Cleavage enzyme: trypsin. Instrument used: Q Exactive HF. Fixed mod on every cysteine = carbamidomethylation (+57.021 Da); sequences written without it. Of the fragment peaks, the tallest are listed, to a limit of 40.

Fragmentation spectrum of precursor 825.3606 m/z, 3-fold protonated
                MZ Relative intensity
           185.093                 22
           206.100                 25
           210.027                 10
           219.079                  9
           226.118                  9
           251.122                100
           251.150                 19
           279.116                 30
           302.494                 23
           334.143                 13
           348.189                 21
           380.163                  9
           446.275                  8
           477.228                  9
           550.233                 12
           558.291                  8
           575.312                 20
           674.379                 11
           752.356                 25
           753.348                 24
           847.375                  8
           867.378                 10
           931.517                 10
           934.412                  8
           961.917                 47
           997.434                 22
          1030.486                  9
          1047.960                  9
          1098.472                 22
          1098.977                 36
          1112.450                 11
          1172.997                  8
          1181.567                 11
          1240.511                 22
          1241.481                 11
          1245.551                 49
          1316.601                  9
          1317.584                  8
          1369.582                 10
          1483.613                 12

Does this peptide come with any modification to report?
No, none.

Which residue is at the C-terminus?
The residue is lysine (K).

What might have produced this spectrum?
MFTTAPDQVDKEDEDFQESNK (99%)

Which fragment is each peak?
348.189 is y3, 477.228 is y4, 752.356 is y6, 867.378 is y7, 1240.511 is y10, 1483.613 is y12, 961.917 is y16++, 997.434 is y17++, 1047.960 is y18++, 1098.472 is y19++, 279.116 is b2, 380.163 is b3, 847.375 is y14-NH3++, 251.122 is a2, 1098.977 is y19++ iso1

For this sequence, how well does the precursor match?
Computed m/z 825.3603, giving +0.3 ppm error.

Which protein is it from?
Ceruloplasmin (CP, P00450), residues 599 to 619.

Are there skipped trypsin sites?
The count is 1, after K11.

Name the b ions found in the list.
b2 and b3.